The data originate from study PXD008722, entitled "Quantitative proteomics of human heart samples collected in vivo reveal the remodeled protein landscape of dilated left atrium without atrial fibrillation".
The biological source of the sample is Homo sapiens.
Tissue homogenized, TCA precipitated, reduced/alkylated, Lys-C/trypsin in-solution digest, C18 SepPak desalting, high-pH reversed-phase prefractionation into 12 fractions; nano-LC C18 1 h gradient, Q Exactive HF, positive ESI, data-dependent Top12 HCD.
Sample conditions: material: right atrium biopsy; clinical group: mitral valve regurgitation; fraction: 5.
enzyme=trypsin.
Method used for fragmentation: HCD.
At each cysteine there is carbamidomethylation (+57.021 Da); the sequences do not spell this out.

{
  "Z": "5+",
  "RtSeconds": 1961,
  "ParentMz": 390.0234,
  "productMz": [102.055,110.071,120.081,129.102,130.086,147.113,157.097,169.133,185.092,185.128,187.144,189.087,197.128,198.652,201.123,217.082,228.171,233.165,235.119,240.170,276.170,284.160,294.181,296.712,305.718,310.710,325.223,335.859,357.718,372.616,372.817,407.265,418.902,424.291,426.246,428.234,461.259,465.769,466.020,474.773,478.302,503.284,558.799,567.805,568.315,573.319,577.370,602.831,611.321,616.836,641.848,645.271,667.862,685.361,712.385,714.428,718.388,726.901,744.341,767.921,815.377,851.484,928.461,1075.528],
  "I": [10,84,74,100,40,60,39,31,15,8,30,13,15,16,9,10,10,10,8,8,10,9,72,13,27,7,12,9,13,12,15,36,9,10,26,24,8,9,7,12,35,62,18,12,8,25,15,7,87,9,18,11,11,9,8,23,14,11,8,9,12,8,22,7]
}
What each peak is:
- 147.11: y1 +K
- 294.18: y2 +F
- 407.27: y3 +L
- 478.30: y4 +A
- 577.37: y5 +V
- 714.43: y6 +H
- 357.72: y6²⁺
- 851.48: y7 +H
- 426.25: y7²⁺
- 474.77: y8²⁺ +P
- 503.28: y9²⁺ +G
- 335.86: y9³⁺
- 567.81: y10²⁺ +E
- 611.32: y11²⁺ +S
- 667.86: y12²⁺ +L
- 718.39: y13²⁺ +T
- 767.92: y14²⁺ +V
- 372.62: y17⁵⁺ +PVK
- 185.09: b2 +SP
- 284.16: b3 +V
- 616.84: b12²⁺
- 685.36: b13²⁺ +H
- 129.10: y1-H2O
- 130.09: y1-NH3
- 276.17: y2-H2O
- 558.80: y10-H2O²⁺
- 157.10: a2
- 169.13: int(PV-CO)
- 185.13: int(AL)
- 189.09: int(SE-CO)
- 197.13: int(PV)
- 201.12: int(VT)
- 217.08: int(SE)
- 228.17: int(VK)
- 235.12: int(PH)
- 325.22: int(PVK)
- 424.29: int(PVKV)
- 102.06: imm. E
- 110.07: imm. H
- 120.08: imm. F
- 372.82: y17⁵⁺ 13C
Peptide: SPVKVTLSEGPHHVALFK
Match probability: 99%
Competing matches: none
Mass error: +1.1 ppm | Matched intensity: 78% | Bonds covered: 17 of 17 | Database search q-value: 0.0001 | Source protein: Dynamin-like GTPase OPA1, mitochondrial (OPA1, O60313) | Location: 325-342 | Observed mass: 1945.081 Da | Residues whose order the peaks leave open: none